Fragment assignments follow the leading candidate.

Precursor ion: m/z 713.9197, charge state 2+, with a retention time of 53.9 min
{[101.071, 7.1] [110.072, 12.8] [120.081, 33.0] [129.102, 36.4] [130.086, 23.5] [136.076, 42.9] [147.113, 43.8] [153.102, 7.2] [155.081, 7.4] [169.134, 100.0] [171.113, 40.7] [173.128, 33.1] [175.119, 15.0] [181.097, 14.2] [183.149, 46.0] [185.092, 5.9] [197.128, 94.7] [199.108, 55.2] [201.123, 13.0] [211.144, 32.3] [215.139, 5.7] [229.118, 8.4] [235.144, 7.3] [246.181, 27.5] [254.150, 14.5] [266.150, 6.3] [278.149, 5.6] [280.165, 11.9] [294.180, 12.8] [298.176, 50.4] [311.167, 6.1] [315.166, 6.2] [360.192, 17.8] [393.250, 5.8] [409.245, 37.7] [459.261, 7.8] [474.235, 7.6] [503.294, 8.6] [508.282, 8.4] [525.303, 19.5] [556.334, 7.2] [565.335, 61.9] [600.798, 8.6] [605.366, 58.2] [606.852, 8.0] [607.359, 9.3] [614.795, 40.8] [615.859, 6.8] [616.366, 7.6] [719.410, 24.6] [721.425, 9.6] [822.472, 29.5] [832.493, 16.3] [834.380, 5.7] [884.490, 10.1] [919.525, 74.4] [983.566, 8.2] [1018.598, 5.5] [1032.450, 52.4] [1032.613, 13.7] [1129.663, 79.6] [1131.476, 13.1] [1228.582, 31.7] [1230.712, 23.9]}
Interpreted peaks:
ion	m/z
y1 +K	147.113
y2 +V	246.181
y3 +Y	409.245
y5 +PV	605.366
y6 +N	719.410
y7 +L	832.493
y9 +LS	1032.613
y10 +P	1129.663
y10++	565.335
y11 +T	1230.712
y11++	615.859
b2 +VP	197.128
b3 +T	298.176
b8	822.472
b9 +P	919.525
b10 +V	1018.598
y1-H2O	129.102
y1-NH3	130.086
y10-H2O++	556.334
y11-H2O++	606.852
b3-H2O	280.165
a2	169.134
PT-CO internal	171.113
LS-CO internal	173.128
PT-H2O internal	181.097
PL-CO internal	183.149
PT internal	199.108
LS internal	201.123
PL internal	211.144
SLN internal	315.166
PVY internal	360.192
PVYV internal	459.261
NPVY internal	474.235
PLSLN internal	525.303
imm Y	136.076
y11-H2O++ M+1	607.359
y11++ M+1	616.366
Sequence: VPTPLSLNPVYVK
Reliability: almost certain, 99%
Modified residues: none
Molecular formula: C68H111N15O18
Theoretical neutral mass: 1425.8232 Da
Explained intensity: 77%
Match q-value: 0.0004
Protein match: Chorion protein S36 (Cp36, P07182)
Location: 201-213
Order taken from the database: V1-P2, L5-S6

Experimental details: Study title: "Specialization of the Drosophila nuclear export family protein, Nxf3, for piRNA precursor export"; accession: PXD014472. Source species: Drosophila melanogaster. Conditions of this sample: strain: w1118; material: ovary; genotype: wild type (control); time: 3-5 days old; treatment: Nxf3 immunoprecipitation; extract: anti-Nxf3 immunoprecipitate, on-bead trypsin digest. Proteins were subjected to digestion with trypsin. Fragment spectra were generated by HCD and measured on Q Exactive HF.